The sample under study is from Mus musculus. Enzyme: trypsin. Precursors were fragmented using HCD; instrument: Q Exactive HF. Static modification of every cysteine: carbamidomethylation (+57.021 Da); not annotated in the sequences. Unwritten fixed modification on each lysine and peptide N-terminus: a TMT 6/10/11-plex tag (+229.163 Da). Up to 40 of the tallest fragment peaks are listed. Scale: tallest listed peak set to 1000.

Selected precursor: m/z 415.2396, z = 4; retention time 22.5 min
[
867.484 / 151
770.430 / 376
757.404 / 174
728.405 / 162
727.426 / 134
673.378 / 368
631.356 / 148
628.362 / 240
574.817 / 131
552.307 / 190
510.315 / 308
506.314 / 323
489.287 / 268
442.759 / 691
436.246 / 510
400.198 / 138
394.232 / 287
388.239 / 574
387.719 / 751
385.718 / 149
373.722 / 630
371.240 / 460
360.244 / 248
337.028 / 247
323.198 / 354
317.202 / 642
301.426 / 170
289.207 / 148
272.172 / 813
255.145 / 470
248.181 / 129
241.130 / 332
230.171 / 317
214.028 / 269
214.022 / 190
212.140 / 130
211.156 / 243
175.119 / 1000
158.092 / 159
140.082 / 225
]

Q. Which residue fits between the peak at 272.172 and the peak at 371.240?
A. The spacing comes out at 99.068. That corresponds to valine (V), residue mass 99.068.

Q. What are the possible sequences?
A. SATREPPYRVPR
Certainty: high, 99%
Other candidates: nothing close

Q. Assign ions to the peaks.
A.
- y1, 175.119
- y2, 272.172
- y3, 371.240
- y6 2+, 394.232
- y7 2+, 442.759
- b1, 317.202
- b2, 388.239
- b3, 489.287
- b4 2+, 323.198
- b5 2+, 387.719
- b6 2+, 436.246
- y1-NH3, 158.092
- y2-NH3, 255.145
- y4-NH3, 510.315
- y5-NH3, 673.378
- y6-NH3, 770.430
- y6-NH3 2+, 385.718
- y7-NH3, 867.484
- b4-NH3, 628.362
- b5-NH3, 757.404
- a1, 289.207
- a2, 360.244
- intact tag, 230.171

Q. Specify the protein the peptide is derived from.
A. Matrin-3 (Matr3, Q8K310), residues 164 to 175 (other genes whose proteins hold it: 1).

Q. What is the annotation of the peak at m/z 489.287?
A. The signal at m/z 489.287 is annotated b3: the first 3 residues (SAT), charge 1+.

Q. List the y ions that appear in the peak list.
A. y1, y2, y3, y6 and y7.